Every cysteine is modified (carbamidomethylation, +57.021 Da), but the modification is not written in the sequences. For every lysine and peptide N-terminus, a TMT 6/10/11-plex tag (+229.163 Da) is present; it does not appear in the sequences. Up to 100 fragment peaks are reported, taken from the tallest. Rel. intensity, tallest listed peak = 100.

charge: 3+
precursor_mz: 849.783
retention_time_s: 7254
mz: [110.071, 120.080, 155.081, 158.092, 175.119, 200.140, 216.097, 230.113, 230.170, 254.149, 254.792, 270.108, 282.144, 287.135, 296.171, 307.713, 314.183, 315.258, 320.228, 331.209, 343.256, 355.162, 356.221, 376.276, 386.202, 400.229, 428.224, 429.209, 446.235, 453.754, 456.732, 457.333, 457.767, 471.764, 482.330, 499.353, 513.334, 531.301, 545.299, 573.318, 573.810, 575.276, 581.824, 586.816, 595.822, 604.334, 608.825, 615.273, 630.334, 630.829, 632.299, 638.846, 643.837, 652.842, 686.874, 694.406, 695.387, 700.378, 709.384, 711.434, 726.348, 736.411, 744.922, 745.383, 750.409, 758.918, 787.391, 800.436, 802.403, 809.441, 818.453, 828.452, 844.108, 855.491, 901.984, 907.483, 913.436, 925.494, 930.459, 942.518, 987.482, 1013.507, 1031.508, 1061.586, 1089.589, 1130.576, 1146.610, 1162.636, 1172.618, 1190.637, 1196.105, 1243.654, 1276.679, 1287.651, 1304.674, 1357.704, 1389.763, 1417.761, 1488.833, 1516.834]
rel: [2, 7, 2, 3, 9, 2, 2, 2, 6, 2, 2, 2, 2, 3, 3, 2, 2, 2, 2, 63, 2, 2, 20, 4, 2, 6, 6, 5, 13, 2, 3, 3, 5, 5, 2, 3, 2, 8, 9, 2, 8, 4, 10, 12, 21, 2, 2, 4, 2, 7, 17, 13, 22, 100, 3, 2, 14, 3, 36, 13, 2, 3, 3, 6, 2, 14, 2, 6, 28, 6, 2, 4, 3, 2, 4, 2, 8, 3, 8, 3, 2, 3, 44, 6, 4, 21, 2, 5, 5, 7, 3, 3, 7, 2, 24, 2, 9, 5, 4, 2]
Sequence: IRPDGSSFTNIVTQGIGEN(deam)GVR
Probability: 99%
Runners-up: nothing close
Modifications: deamidation on N19 | Chemical formula: C106[13C]4H180N31[15N]O37 | Monoisotopic mass: 2546.3292 Da | Matched intensity: 83% | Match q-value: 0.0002 | Species: Felis catus | Precursor neutral mass: 2546.327 Da
Fragment ions:
imm(F): 120.080
y1-NH3: 158.092
y1: 175.119
int. TN: 216.097
int. TQ: 230.113
whole tag: 230.170
int. PDG: 270.108
int. TQG: 287.135
y3-NH3: 314.183
a1: 315.258
y3: 331.209
b1: 343.256
b4^2+: 356.221
int. VTQG: 386.202
y4-H2O: 428.224
y4-NH3: 429.209
y4: 446.235
y9-H2O^2+: 456.732
b7^2+: 471.764
b2-NH3: 482.330
b2: 499.353
b8^2+: 545.299
y5: 575.276
b9-H2O^2+: 586.816
b9^2+: 595.822
y6-NH3: 615.273
y6: 632.299
b10-H2O^2+: 643.837
b10^2+: 652.842
b4-NH3: 694.406
b11-H2O^2+: 700.378
b11^2+: 709.384
b4: 711.434
y7: 745.383
b12-NH3^2+: 750.409
b12^2+: 758.918
b13-H2O^2+: 800.436
y8: 802.403
b13^2+: 809.441
precursor-NH3^3+: 844.108
b6: 855.491
b15^2+: 901.984
y9-NH3: 913.436
b7-NH3: 925.494
y9: 930.459
b7: 942.518
y10-H2O: 1013.507
y10: 1031.508
a8: 1061.586
b8: 1089.589
y11: 1130.576
a9: 1162.636
b9-H2O: 1172.618
b9: 1190.637
y12: 1243.654
a10: 1276.679
b10-NH3: 1287.651
b10: 1304.674
y13: 1357.704
a11: 1389.763
b11: 1417.761
a12: 1488.833
b12: 1516.834

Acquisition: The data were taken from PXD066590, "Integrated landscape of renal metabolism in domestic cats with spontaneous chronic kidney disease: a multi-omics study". Origin (species): Felis catus. Recorded for this sample: material: kidney medulla. Proteins were cut into peptides with trypsin. The instrument in this experiment was Orbitrap Fusion Lumos.